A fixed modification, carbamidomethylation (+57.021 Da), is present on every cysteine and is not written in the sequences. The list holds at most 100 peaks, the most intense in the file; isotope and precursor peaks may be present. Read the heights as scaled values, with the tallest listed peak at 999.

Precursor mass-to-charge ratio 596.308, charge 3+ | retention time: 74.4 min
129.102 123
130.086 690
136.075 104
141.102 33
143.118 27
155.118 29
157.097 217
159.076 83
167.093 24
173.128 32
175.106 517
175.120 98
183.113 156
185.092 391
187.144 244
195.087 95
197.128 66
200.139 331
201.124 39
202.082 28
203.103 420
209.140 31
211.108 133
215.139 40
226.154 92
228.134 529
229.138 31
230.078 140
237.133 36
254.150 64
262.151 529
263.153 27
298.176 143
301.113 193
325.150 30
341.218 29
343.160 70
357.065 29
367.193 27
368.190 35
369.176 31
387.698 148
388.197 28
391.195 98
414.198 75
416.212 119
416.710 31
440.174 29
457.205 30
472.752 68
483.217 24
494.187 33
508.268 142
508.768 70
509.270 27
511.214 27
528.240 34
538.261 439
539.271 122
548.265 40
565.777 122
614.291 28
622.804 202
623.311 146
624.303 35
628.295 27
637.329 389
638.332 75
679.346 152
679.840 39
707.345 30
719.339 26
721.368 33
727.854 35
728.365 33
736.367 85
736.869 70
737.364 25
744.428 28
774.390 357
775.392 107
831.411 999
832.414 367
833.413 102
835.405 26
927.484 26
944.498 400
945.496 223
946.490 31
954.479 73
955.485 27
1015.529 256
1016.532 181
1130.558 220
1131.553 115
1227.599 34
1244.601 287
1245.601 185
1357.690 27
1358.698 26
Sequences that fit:
1) TTLNLNDALGHVFESR - 99%
Modifications: none
Explained intensity: 79%
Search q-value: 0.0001
From protein: Uncharacterized protein (DPMN_083226, A0A9D4BI20)
Location: 641-656
Taxon: Dreissena polymorpha
Measured neutral mass: 1785.902 Da
Order not shown by the fragments: none
Fragment annotation: {"167.093": "int. GH-CO", "175.106": "a(2)", "175.120": "y(1)", "185.092": "b(2)-H2O", "187.144": "int. TL-CO", "195.087": "int. GH", "197.128": "int. TL-H2O", "200.139": "int. LN-CO", "202.082": "int. ND-CO", "203.103": "b(2)", "209.140": "int. HV-CO", "215.139": "int. TL", "228.134": "int. LN", "229.138": "int. LN M+1", "230.078": "int. ND", "237.133": "int. HV", "262.151": "y(2)", "263.153": "y(2) M+1", "298.176": "b(3)-H2O", "301.113": "int. NDA", "341.218": "int. LNL", "343.160": "int. LND", "387.698": "y(6)++", "388.197": "y(6)++ M+1", "391.195": "y(3)", "414.198": "int. LNDA", "416.212": "y(7)++", "416.710": "y(7)++ M+1", "457.205": "int. NLND", "472.752": "y(8)++", "508.268": "y(9)++", "508.768": "y(9)++ M+1", "509.270": "y(9)++ M+2", "538.261": "y(4)", "565.777": "y(10)++", "614.291": "y(11)-NH3++", "622.804": "y(11)++", "623.311": "y(11)++ M+1", "637.329": "y(5)", "638.332": "y(5) M+1", "679.346": "y(12)++", "727.854": "y(13)-NH3++", "736.367": "y(13)++", "736.869": "y(13)++ M+1", "774.390": "y(6)", "775.392": "y(6) M+1", "831.411": "y(7)", "832.414": "y(7) M+1", "833.413": "y(7) M+2", "944.498": "y(8)", "945.496": "y(8) M+1", "1015.529": "y(9)", "1016.532": "y(9) M+1", "1130.558": "y(10)", "1131.553": "y(10) M+1", "1244.601": "y(11)", "1245.601": "y(11) M+1", "1357.690": "y(12)", "1358.698": "y(12) M+1"}

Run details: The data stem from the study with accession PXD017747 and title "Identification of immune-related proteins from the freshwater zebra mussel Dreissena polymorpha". The specimen is from Dreissena polymorpha. The sample was digested using trypsin. These spectra were measured on Q Exactive HF.